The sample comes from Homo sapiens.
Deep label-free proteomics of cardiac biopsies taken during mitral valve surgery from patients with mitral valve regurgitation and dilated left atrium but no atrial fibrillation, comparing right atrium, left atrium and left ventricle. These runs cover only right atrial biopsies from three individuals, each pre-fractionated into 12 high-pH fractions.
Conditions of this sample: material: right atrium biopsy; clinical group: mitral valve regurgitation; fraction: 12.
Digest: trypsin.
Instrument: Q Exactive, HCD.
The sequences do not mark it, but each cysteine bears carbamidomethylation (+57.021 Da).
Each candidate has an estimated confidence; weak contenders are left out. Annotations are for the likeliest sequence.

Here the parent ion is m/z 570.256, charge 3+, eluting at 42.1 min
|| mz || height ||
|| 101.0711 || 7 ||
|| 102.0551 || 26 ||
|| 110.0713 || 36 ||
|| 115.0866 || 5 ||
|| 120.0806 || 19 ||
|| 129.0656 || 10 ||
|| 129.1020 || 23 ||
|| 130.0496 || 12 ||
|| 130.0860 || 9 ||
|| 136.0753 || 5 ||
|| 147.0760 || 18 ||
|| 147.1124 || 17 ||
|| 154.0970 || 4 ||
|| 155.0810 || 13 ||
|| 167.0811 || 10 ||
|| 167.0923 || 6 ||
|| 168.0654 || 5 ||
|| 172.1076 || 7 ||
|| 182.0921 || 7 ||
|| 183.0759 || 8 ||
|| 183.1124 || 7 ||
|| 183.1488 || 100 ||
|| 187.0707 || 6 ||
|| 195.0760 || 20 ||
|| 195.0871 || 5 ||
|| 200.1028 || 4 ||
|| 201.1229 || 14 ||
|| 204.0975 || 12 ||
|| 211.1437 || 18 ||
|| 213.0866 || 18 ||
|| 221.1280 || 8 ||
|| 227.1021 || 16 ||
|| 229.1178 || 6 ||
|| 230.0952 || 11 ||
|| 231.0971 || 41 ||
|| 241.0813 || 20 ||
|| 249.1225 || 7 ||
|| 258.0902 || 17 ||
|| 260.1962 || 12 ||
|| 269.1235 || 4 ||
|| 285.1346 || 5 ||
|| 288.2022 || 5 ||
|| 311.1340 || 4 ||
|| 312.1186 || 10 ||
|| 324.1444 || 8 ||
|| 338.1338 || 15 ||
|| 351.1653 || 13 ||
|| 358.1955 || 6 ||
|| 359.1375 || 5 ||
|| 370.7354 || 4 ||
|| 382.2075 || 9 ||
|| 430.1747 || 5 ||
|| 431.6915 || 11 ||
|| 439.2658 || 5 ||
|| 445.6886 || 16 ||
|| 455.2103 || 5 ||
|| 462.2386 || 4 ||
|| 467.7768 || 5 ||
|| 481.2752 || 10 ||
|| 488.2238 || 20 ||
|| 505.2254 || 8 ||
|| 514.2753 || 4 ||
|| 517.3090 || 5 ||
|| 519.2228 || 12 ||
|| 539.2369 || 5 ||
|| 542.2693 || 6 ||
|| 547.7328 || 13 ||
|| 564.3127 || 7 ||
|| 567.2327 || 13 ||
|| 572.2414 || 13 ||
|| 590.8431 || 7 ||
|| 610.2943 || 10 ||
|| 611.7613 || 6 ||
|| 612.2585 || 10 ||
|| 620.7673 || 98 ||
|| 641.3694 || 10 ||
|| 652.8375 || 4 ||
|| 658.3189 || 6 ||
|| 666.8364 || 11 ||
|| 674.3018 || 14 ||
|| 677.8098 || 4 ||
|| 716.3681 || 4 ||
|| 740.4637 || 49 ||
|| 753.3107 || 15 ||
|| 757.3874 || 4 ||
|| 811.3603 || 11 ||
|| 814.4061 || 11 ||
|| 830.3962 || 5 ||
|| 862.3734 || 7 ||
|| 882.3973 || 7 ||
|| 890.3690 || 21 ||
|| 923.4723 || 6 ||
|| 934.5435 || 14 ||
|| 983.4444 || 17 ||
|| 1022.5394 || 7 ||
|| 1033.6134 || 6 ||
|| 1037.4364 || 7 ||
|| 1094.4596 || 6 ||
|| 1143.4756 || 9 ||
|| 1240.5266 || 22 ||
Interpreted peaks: 147.0760: y1 | 204.0975: y2 | 351.1653: y3 | 488.2238: y4 | 674.3018: y5 | 811.3603: y6 | 882.3973: y7 | 983.4444: y8 | 1143.4756: y9 | 572.2414: y9 2+ | 1240.5266: y10 | 620.7673: y10 2+ | 129.0656: y1-H2O | 130.0496: y1-NH3 | 187.0707: y2-NH3 | 611.7613: y10-H2O 2+ | 612.2585: y10-NH3 2+ | 241.0813: b2-H2O | 338.1338: b3-H2O | 102.0551: a1 | 231.0971: a2 | 359.1375: internal PCT | 430.1747: internal PCTA | 567.2327: internal PCTAH | 753.3107: internal PCTAHW | 101.0711: immonium Q | 110.0713: immonium H | 120.0806: immonium F
Proposed sequence: EEPIPCTAHWHFGQ (confidence 99%)
Mods: only the fixed ones; Formula: C77H105N21O22S; Calculated monoisotopic mass: 1707.7464 Da; Matched intensity: 40%; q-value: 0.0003; From protein: Ribosyldihydronicotinamide dehydrogenase [quinone] (NQO2, P16083); Residues: 218-231; Measured neutral mass: 1707.746 Da